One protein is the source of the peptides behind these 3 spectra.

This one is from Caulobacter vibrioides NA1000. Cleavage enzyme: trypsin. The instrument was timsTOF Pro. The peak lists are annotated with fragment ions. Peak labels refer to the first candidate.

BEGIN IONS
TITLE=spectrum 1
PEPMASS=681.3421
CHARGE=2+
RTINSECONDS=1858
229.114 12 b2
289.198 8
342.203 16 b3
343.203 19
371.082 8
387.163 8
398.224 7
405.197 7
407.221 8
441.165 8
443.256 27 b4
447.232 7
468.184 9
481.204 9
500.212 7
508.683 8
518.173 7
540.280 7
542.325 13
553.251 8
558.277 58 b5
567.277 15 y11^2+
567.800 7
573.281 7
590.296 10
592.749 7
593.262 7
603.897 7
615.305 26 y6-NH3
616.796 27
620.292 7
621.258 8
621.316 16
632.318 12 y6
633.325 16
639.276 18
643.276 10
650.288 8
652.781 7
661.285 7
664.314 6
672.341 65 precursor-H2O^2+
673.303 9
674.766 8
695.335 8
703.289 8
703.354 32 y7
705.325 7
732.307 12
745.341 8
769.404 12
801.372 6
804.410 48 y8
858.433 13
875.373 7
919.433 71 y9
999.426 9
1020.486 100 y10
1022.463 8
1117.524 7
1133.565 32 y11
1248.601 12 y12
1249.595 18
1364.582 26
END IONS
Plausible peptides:
1) IN(deam)LTDTADDIAAK: secure

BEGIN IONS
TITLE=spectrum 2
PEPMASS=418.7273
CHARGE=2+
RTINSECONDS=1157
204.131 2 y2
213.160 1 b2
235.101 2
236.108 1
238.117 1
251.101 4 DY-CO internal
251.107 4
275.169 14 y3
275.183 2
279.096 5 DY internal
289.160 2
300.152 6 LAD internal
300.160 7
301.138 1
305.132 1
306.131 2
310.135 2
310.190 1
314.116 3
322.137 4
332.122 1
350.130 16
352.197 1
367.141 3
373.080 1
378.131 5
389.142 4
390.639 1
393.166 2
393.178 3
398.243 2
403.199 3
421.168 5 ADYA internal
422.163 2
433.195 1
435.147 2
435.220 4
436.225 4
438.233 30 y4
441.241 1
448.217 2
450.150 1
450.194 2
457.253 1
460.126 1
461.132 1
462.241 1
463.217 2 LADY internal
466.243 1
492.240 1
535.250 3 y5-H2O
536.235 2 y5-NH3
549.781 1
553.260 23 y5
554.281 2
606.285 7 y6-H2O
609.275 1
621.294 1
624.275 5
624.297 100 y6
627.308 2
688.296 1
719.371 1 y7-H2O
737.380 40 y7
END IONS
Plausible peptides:
1) VLADYAGK: secure

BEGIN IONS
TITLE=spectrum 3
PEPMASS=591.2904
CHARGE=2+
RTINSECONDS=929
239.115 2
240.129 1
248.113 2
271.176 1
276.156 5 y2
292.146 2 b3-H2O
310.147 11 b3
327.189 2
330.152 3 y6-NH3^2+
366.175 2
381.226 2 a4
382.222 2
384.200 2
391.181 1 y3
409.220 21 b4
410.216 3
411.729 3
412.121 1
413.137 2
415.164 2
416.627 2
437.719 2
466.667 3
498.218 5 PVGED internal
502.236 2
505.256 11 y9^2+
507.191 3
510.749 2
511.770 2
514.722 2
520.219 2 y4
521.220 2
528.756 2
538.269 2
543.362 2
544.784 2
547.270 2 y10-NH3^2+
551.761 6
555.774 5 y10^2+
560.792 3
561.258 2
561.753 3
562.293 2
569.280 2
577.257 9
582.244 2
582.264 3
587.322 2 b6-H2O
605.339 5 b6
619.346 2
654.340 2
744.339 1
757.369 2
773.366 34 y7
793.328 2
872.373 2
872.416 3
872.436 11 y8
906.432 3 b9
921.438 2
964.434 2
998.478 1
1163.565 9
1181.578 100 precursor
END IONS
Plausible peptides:
1) ATHVPVGEDQ(deam)K: secure

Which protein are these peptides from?
Tryptophan--tRNA ligase (trpS, Q9AC05).

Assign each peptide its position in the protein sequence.
ATHVPVGEDQK (150-160), INLTDTADDIAAK (218-230), VLADYAGK (272-279).

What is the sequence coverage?
The peptides include 32 of the 344 residues of the protein (9%).